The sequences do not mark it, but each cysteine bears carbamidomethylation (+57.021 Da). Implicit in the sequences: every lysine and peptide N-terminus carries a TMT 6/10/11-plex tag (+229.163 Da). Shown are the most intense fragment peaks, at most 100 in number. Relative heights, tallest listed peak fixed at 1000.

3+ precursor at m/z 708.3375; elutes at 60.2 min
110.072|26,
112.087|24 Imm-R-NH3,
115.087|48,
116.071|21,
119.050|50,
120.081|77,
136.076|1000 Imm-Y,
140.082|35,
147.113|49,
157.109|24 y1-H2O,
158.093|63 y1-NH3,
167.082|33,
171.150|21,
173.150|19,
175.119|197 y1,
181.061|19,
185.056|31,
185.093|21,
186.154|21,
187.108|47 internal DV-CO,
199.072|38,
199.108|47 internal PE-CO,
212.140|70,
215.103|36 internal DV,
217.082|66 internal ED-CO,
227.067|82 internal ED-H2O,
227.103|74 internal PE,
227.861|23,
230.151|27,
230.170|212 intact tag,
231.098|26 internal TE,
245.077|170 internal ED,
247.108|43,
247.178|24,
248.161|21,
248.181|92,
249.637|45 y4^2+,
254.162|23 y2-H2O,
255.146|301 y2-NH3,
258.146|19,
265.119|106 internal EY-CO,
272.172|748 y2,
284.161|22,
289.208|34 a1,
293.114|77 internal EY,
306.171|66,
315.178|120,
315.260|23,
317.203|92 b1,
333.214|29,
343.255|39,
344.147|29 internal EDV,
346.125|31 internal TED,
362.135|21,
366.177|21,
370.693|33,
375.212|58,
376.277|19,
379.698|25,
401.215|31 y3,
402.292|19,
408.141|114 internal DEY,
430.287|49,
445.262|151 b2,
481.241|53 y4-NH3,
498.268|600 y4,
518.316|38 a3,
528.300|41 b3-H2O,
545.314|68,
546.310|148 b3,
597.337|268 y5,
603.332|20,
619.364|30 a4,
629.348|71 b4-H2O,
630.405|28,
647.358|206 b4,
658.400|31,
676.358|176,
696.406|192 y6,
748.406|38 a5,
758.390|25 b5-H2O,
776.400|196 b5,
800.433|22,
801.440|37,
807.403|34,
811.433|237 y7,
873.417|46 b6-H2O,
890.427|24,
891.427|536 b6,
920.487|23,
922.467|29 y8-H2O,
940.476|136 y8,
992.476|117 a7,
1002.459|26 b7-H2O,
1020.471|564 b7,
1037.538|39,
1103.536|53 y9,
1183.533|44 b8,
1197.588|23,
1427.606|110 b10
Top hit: SQTTEDEYEDVVPEPR, 99%
PTMs: only the fixed ones
Theoretical neutral mass: 2121.9905 Da
Bond coverage: 15 of 15
Stretches of unproven order: none

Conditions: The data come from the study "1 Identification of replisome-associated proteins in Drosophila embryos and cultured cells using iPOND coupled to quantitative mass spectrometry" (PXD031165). Organism of origin: Drosophila melanogaster. EdU pulse (about 10 min) or thymidine chase (30 min), formaldehyde fixation, click biotinylation, streptavidin capture; trypsin digestion, TMT10plex labelling, MudPIT LC-MS/MS on Exploris 480 (embryos) or Q Exactive HF (S2 cells), Proteome Discoverer search results. Recorded for this sample: extract: iPOND streptavidin pull-down of EdU-labelled nascent chromatin; multiplexed conditions: EdU pulse and thymidine chase replicates. Proteolysis: trypsin. Method used for fragmentation: HCD.